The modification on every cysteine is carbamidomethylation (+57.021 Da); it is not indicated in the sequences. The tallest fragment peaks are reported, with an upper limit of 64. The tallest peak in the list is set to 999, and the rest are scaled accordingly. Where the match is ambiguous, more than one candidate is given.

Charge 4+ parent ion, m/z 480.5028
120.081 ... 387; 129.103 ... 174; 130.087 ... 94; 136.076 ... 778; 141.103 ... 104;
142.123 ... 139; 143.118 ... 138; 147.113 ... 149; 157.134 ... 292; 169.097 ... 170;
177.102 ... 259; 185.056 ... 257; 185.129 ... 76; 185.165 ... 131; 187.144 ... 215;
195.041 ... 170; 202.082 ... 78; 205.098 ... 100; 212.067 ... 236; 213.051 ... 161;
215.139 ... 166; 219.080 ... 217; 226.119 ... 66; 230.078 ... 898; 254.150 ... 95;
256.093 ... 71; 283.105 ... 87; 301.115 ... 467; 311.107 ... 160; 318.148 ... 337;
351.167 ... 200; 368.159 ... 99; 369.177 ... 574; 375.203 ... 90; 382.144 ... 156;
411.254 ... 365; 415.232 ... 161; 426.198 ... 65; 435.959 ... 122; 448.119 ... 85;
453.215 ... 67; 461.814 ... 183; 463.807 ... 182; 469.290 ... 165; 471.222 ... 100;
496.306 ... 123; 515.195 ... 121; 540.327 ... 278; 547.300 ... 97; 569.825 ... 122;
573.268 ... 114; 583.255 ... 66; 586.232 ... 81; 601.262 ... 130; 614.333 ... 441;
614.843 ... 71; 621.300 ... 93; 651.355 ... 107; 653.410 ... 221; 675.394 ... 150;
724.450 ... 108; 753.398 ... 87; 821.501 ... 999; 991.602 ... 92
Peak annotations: 147.11 y1 +K, 469.29 y4 +GHK, 540.33 y5 +A, 653.41 y6 +L, 724.45 y7 +A, 821.50 y8 +P, 411.25 y8^2, 991.60 y10 +AV, 496.31 y10^2, 569.83 y11^2 +M[+15.9949], 651.36 y12^2 +Y, 753.40 y14^2 +GF, 230.08 b2 +DN, 301.12 b3 +A, 471.22 b5 +IG, 129.10 y1-18, 130.09 y1-17, 212.07 b2-18, 213.05 b2-17, 283.11 b3-18, 453.22 b5-18, 601.26 b6-17, 202.08 a2, 141.10 int. PA-28, 157.13 int. AI-28, 169.10 int. PA, 177.10 int. GF-28, 185.13 int. AI, 205.10 int. GF, 219.08 int. M[+15.9949]A, 311.11 int. YM[+15.9949], 318.15 int. M[+15.9949]AV, 368.16 int. GFY, 382.14 int. YM[+15.9949]A, 515.20 int. GFYM[+15.9949], 547.30 int. PALAGH, 120.08 immonium F, 136.08 immonium Y
Sequences that fit: {"DNAIGFYM[+15.9949]AVPALAGHKK": "very high, 99%"}
Modified residues: oxidation on M8
Elemental formula: C87H135N23O24S
Calculated mass: 1917.9771 Da
Precursor error: +2.6 ppm
Intensity explained: 68%
Precursor neutral mass: 1917.982 Da
Order taken from the database: D1-N2, A9-V10, G15-K17

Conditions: Species sampled: Homo sapiens. enzyme=trypsin. MS/MS fragmentation: HCD.